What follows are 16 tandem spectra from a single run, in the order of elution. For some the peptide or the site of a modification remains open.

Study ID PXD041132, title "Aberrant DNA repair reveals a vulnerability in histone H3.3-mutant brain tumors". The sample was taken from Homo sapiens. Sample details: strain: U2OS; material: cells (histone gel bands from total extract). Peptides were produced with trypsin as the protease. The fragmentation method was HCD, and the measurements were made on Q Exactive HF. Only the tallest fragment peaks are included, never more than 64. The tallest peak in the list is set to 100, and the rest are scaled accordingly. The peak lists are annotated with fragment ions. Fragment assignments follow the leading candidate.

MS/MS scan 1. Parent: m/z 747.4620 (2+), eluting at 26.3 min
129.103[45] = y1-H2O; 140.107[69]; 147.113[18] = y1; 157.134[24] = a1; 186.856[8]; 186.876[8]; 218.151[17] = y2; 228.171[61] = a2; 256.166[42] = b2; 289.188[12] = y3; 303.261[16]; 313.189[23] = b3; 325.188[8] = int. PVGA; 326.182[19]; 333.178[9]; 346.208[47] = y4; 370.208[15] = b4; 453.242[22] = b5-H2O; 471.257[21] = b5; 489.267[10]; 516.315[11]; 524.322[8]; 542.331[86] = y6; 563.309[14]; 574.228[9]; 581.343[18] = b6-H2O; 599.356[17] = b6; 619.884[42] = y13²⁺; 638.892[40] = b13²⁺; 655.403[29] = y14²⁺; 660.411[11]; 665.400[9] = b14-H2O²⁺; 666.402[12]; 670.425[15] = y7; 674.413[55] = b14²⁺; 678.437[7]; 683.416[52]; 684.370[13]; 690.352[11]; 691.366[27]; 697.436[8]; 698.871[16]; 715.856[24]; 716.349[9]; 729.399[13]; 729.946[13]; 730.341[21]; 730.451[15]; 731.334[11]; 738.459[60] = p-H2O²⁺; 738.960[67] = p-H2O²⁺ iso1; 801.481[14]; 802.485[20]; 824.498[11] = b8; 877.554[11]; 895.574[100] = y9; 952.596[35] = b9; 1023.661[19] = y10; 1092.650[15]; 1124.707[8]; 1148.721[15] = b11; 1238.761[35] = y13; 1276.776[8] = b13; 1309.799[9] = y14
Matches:
1. K(+56.03)AGGTKPKKPVGAAK [0.75]
2. (+56.03)-KAGGTKPKKPVGAAK [0.15]
Protein: Histone H1.2 (H1-2, P16403)
Neutral mass: 1492.909 Da

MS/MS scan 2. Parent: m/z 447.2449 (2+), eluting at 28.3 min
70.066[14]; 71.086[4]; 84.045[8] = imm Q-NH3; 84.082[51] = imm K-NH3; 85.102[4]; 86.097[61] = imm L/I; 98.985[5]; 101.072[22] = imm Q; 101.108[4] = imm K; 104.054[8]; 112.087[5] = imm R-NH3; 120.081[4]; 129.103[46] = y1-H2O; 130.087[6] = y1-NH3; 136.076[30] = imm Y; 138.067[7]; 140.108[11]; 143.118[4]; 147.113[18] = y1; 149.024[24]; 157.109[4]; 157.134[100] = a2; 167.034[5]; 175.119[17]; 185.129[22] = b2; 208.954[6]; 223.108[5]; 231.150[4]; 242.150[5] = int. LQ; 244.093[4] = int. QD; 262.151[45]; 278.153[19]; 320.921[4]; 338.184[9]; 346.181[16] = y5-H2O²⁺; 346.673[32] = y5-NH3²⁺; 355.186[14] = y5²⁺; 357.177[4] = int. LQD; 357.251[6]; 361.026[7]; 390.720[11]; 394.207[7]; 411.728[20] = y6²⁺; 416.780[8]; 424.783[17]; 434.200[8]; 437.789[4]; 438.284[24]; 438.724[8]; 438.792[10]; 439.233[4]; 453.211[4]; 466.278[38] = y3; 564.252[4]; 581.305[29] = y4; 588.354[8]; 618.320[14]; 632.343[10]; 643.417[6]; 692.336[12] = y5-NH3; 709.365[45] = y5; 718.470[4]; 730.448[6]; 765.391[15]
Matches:
1. ALQDYRK [0.85]
2. none of these [0.15]
Chemical formula: C39H64N12O12
Calculated mass: 892.4767 Da
Explained intensity: 60%
Neutral mass: 892.475 Da

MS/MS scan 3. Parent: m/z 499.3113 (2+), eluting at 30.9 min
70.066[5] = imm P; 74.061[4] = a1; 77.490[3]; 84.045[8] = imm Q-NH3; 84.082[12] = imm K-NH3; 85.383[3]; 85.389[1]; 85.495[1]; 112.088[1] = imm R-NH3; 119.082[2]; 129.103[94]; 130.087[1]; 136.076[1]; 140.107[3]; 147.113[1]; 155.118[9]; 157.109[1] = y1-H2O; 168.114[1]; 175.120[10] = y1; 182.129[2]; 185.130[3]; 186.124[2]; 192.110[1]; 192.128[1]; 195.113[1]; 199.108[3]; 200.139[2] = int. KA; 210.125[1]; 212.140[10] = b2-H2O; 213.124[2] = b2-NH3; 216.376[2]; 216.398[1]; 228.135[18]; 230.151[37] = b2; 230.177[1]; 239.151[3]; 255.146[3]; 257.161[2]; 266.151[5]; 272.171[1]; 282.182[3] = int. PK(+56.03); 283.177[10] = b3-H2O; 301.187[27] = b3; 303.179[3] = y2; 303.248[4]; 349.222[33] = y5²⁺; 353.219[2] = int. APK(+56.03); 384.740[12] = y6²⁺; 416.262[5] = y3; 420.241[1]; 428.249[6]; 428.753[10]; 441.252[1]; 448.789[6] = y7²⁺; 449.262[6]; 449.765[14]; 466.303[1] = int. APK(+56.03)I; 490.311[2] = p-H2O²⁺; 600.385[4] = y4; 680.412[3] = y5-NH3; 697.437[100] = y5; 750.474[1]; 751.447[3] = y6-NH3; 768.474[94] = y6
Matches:
1. TKAPK(+56.03)IQR [0.90]
Chemical formula: C44H80N14O12
Calculated mass: 996.6080 Da
Explained intensity: 65%
Protein: Small ribosomal subunit protein eS6 (RPS6, P62753)
Neutral mass: 996.608 Da

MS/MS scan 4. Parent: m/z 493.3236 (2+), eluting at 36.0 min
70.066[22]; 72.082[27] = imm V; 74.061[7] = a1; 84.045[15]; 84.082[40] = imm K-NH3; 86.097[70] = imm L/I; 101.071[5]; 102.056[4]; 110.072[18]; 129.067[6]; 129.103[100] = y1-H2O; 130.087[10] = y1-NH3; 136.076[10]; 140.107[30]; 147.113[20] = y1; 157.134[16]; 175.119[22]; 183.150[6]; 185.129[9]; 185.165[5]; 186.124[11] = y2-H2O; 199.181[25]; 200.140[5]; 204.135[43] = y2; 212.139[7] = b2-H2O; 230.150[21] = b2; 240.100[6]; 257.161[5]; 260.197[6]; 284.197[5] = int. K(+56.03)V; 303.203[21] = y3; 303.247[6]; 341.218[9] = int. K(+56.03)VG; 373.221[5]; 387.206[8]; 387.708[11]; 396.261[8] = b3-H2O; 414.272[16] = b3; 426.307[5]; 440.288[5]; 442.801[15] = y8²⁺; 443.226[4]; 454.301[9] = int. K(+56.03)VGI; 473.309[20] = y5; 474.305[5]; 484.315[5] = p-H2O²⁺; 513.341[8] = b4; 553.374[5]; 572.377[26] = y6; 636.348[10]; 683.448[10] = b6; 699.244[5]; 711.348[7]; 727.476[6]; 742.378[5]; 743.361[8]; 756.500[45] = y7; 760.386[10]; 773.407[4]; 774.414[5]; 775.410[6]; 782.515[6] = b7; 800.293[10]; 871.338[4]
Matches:
1. TKK(+56.03)VGIVGK [0.90]
Chemical formula: C45H84N12O12
Calculated mass: 984.6332 Da
Explained intensity: 62%
Protein: Large ribosomal subunit protein eL43 (RPL37A, P61513)
Neutral mass: 984.633 Da

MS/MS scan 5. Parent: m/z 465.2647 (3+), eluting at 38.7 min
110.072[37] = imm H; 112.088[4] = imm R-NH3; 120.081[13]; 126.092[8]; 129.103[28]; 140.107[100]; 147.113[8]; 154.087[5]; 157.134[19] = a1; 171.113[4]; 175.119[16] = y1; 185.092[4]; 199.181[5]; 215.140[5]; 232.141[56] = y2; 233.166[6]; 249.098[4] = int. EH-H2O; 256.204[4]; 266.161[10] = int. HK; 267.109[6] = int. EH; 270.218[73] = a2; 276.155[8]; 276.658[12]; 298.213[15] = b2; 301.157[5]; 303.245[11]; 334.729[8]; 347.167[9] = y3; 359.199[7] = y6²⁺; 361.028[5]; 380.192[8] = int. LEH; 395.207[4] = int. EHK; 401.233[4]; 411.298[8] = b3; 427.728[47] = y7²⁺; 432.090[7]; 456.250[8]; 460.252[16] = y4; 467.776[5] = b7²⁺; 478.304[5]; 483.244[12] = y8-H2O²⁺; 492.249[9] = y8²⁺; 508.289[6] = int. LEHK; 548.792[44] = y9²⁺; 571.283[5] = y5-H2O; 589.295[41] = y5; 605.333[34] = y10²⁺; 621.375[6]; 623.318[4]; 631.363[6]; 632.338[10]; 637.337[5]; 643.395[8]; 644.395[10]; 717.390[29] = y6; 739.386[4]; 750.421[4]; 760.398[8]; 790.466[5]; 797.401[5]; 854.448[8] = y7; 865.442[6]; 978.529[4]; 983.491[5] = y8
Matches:
1. K(+56.03)LLEHKEIDGR [0.90]
Chemical formula: C61H104N18O19
Calculated mass: 1392.7725 Da
Explained intensity: 60%
Protein: 26S proteasome regulatory subunit 10B (PSMC6, P62333)
Neutral mass: 1392.772 Da

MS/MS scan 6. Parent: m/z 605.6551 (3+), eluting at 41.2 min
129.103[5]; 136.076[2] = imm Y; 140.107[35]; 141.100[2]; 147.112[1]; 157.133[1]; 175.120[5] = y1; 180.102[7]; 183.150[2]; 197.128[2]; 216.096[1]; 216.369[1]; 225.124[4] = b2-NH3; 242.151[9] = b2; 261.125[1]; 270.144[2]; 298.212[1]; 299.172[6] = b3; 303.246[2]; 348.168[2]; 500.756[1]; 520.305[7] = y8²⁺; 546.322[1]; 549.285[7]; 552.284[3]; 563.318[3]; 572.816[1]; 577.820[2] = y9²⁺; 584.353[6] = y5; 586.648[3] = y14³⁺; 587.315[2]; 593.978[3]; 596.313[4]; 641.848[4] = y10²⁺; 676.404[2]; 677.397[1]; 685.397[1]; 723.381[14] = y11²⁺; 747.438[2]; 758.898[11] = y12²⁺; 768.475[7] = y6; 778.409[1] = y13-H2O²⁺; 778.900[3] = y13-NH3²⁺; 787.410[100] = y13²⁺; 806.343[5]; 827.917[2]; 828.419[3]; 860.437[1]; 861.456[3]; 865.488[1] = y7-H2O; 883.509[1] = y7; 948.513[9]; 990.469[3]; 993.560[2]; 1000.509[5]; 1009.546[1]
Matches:
1. GK(+56.03)GAYQDRDK(+56.03)PAQIR [0.90]
Chemical formula: C78H127N25O25
Calculated mass: 1813.9435 Da
Explained intensity: 58%
Protein: T-complex protein 1 subunit delta (CCT4, P50991)
Neutral mass: 1813.943 Da

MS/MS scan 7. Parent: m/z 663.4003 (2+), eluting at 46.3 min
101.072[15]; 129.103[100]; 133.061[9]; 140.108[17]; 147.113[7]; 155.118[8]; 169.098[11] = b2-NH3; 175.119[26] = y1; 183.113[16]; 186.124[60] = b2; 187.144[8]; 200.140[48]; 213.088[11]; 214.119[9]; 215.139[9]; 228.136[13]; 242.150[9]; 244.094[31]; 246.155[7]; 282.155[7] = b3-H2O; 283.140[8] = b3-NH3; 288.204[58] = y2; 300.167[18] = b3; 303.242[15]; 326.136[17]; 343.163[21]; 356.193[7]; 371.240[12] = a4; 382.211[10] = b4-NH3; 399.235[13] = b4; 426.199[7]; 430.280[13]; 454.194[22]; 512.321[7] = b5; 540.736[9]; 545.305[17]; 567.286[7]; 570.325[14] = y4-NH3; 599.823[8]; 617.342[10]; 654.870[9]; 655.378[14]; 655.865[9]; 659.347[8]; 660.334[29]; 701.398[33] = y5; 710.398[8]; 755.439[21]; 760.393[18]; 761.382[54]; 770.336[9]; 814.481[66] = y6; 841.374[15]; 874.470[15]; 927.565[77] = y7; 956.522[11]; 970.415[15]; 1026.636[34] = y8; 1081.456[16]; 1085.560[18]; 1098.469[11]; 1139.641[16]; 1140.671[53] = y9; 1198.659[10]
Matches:
1. GKNVLINK(+56.03)DIR [0.90]
Chemical formula: C58H104N18O17
Calculated mass: 1324.7827 Da
Explained intensity: 40%
Protein: Calreticulin (CALR, P27797)
Neutral mass: 1324.786 Da

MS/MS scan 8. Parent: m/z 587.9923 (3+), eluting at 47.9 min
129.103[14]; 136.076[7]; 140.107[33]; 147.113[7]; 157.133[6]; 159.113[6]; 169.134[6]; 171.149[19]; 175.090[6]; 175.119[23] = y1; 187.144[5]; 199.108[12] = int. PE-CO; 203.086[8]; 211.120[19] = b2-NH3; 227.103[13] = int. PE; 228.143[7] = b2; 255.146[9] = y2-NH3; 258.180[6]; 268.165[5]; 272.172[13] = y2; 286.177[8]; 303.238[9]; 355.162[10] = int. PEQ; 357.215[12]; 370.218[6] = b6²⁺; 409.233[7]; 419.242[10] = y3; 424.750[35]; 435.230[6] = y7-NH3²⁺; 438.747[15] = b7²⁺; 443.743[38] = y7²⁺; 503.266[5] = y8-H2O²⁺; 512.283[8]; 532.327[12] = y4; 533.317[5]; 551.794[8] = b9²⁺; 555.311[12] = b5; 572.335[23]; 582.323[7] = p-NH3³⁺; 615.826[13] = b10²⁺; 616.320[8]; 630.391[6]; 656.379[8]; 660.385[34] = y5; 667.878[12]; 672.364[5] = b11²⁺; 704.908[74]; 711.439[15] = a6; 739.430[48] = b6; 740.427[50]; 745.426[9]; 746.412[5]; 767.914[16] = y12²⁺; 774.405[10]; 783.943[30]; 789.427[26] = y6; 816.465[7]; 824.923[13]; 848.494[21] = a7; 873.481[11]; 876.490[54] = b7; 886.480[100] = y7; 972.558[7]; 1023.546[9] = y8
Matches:
1. ARPVMK(+56.03)HPEQIFPR [0.90]
Chemical formula: C80H128N24O19S
Calculated mass: 1760.9508 Da
Explained intensity: 54%
Protein: Small ribosomal subunit protein uS9m (MRPS9, P82933)
Neutral mass: 1760.955 Da

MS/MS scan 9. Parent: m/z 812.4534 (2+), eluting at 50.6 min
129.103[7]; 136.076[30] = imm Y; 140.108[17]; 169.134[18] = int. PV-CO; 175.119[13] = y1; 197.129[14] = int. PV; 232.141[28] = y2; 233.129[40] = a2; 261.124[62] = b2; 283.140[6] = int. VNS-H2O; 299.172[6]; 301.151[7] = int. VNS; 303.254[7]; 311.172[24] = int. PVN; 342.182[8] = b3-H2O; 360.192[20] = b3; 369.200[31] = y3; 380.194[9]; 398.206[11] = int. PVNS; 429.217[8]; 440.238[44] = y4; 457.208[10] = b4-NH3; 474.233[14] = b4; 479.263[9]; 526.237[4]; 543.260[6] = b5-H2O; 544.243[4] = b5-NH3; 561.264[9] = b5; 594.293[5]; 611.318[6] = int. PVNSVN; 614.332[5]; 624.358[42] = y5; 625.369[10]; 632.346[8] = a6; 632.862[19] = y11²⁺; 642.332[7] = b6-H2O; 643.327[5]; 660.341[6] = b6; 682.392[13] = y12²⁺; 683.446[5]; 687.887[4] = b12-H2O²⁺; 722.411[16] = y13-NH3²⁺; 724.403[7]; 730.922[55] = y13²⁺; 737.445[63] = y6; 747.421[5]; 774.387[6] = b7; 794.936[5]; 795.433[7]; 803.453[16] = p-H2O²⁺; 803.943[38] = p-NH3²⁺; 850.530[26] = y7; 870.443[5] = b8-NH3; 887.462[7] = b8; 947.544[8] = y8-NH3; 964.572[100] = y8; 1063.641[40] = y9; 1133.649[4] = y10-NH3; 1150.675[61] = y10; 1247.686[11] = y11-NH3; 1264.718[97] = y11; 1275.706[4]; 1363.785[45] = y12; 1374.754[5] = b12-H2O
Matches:
1. YPVNSVNILK(+56.03)AHGR [0.90]
Chemical formula: C73H118N22O20
Calculated mass: 1622.8893 Da
Explained intensity: 90%
Protein: T-complex protein 1 subunit alpha (TCP1, P17987)
Neutral mass: 1622.892 Da

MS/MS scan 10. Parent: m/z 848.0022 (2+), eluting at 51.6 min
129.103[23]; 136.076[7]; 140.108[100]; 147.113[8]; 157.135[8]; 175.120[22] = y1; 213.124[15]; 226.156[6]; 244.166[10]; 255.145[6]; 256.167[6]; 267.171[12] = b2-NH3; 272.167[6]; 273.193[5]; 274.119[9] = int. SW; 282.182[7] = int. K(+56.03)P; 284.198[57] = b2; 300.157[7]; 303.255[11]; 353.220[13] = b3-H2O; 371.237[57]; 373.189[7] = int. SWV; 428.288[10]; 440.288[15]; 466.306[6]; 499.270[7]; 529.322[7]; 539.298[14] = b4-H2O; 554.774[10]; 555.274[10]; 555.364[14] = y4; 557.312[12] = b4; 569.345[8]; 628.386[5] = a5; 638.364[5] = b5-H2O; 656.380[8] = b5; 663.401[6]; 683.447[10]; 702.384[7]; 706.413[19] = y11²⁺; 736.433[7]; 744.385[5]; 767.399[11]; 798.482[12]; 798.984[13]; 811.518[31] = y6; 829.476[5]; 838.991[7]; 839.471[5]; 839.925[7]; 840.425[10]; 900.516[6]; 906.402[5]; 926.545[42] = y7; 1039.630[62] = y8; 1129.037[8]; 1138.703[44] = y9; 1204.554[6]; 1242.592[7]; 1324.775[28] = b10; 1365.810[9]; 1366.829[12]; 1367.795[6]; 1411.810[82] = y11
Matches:
1. VK(+56.03)SWVIDQKK(+56.03)PVR [0.90]
Chemical formula: C79H131N21O20
Calculated mass: 1693.9879 Da
Explained intensity: 49%
Protein: Obg-like ATPase 1 (OLA1, Q9NTK5)
Neutral mass: 1693.990 Da

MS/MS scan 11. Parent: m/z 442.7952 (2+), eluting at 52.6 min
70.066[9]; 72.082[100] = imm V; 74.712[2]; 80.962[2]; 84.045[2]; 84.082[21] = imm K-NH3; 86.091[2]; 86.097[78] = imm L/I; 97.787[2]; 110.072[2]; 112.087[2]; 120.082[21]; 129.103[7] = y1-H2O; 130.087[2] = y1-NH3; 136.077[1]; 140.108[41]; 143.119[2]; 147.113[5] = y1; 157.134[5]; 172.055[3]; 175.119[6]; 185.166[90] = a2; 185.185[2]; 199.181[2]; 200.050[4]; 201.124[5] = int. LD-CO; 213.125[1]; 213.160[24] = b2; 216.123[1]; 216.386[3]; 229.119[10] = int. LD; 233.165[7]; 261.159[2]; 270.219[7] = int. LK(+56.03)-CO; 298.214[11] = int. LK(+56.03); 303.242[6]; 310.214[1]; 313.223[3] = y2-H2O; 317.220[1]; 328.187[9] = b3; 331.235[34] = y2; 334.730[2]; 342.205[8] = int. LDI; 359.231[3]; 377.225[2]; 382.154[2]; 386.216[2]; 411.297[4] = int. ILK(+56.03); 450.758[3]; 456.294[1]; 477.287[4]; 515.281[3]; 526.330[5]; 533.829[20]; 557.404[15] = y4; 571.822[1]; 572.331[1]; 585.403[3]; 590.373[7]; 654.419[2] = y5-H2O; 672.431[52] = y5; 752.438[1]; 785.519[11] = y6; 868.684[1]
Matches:
1. VLDILK(+56.03)K [0.90]
Chemical formula: C42H77N9O11
Calculated mass: 883.5743 Da
Explained intensity: 72%
Protein: Ataxin-10 (ATXN10, Q9UBB4)
Neutral mass: 883.576 Da

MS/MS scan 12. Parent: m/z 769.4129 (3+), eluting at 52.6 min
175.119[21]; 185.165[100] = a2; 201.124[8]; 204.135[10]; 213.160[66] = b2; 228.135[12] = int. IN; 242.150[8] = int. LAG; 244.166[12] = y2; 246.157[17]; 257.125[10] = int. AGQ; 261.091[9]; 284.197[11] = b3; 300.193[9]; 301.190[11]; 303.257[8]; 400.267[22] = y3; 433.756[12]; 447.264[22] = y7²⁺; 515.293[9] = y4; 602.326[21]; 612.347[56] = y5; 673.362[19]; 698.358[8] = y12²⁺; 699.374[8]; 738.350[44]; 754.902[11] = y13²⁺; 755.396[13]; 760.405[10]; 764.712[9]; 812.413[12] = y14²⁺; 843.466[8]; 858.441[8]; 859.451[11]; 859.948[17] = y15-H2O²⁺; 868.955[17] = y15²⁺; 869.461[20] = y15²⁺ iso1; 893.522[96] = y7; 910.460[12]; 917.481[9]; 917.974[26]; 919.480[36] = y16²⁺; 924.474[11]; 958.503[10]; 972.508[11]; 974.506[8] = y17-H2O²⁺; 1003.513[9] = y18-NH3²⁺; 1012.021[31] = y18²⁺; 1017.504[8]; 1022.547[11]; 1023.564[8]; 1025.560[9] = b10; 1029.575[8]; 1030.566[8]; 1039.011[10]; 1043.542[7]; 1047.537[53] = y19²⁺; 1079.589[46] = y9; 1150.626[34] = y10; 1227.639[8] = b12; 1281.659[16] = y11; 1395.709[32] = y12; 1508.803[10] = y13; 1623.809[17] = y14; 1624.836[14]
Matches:
1. VLAGQTLDINMAGEPK(+56.03)PDRPK [0.90]
Chemical formula: C100H168N28O32S
Calculated mass: 2305.2100 Da
Explained intensity: 67%
Protein: RNA-binding protein Raly (RALY, Q9UKM9)
Neutral mass: 2305.217 Da

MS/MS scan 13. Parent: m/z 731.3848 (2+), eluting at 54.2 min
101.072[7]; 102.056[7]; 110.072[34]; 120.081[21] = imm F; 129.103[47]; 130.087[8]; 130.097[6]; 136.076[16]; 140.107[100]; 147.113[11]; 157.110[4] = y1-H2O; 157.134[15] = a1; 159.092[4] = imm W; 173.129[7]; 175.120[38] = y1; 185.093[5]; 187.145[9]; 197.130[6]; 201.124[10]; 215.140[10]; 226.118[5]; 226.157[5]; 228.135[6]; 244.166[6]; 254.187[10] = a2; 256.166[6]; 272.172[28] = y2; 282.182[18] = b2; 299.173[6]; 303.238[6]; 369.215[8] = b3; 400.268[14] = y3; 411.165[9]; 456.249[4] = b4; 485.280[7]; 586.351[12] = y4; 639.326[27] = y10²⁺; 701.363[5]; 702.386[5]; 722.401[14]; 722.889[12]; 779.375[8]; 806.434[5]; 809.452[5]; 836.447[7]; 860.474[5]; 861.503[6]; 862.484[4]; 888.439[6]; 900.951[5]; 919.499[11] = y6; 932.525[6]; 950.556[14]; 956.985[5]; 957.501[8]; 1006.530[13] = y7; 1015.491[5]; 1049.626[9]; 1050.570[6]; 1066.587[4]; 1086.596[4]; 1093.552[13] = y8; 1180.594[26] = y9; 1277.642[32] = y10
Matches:
1. K(+56.03)PSSSWFWKPR [0.90]
Chemical formula: C71H100N18O16
Calculated mass: 1460.7565 Da
Explained intensity: 38%
Protein: Gasdermin-D (GSDMD, P57764)
Neutral mass: 1460.755 Da

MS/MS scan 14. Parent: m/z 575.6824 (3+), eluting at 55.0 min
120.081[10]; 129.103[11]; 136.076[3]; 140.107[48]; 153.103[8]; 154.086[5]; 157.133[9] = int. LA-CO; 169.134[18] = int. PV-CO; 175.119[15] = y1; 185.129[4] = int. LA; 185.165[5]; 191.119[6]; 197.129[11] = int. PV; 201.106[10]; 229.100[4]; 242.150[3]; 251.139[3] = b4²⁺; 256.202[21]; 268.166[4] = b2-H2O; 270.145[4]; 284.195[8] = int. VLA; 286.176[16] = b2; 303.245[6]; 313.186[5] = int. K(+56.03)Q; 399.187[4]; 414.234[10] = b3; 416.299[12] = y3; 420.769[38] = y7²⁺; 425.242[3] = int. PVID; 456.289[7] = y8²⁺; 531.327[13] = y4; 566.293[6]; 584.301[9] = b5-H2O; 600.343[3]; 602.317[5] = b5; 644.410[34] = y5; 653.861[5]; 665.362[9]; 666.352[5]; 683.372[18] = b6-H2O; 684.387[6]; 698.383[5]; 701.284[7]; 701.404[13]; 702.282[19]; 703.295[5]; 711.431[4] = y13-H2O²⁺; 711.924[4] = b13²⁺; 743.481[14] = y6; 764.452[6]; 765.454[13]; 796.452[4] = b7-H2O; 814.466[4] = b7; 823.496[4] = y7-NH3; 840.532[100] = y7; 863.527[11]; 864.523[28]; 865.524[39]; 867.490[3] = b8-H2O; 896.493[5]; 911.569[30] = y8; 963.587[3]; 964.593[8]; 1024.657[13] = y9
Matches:
1. TK(+56.03)QSTVLAPVIDLKR [0.90]
Chemical formula: C77H137N21O23
Calculated mass: 1724.0196 Da
Explained intensity: 55%
Protein: Splicing factor 45 (RBM17, Q96I25)
Neutral mass: 1724.025 Da

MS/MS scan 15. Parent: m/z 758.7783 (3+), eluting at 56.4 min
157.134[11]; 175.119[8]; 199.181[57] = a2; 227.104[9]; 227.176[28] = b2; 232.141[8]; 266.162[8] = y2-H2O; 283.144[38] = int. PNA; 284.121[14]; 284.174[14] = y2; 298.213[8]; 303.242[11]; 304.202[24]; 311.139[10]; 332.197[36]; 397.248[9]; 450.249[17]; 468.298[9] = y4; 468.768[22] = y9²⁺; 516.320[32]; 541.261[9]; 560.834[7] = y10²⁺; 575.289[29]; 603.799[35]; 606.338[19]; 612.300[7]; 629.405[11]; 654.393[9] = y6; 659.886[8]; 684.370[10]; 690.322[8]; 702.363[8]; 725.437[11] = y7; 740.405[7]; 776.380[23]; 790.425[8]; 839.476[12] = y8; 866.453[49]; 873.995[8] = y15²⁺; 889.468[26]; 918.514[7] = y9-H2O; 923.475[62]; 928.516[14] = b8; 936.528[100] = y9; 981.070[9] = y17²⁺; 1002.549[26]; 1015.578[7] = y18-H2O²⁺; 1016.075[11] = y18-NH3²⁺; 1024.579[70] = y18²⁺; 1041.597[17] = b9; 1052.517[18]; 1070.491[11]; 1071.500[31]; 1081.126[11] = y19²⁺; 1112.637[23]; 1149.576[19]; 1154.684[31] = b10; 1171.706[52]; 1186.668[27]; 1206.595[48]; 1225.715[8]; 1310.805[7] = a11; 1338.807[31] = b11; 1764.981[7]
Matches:
1. ILSTIDRELLK(+56.03)PNASVALHK [0.90]
Chemical formula: C102H176N28O30
Calculated mass: 2273.3107 Da
Explained intensity: 41%
Protein: 26S proteasome regulatory subunit 6B (PSMC4, P43686)
Neutral mass: 2273.313 Da

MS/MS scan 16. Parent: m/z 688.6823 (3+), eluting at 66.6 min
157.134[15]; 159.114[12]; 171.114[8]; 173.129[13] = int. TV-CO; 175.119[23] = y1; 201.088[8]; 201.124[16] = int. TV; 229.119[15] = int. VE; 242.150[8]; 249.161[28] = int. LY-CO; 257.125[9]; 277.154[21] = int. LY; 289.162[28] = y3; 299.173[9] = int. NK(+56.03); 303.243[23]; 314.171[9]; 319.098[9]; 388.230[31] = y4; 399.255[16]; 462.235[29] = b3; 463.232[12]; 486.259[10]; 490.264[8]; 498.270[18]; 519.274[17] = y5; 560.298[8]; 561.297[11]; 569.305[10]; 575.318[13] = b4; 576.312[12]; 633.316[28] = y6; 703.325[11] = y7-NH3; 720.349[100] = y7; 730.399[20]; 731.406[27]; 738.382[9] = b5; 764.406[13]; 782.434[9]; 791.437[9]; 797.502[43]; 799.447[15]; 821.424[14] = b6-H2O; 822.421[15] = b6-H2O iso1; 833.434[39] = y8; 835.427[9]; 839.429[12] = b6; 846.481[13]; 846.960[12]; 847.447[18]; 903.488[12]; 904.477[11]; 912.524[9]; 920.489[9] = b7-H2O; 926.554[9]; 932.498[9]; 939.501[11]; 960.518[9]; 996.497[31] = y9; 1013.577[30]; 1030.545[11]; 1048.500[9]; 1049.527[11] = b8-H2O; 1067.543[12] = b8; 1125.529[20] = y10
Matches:
1. YNK(+56.03)LYTVEYLSNMVGGR as its M+1 isotope [0.90]
Chemical formula: C93H143N23O28S
Calculated mass: 2062.0194 Da
Explained intensity: 52%
Protein: Bleomycin hydrolase (BLMH, Q13867)
Neutral mass: 2063.025 Da (M+1 peak)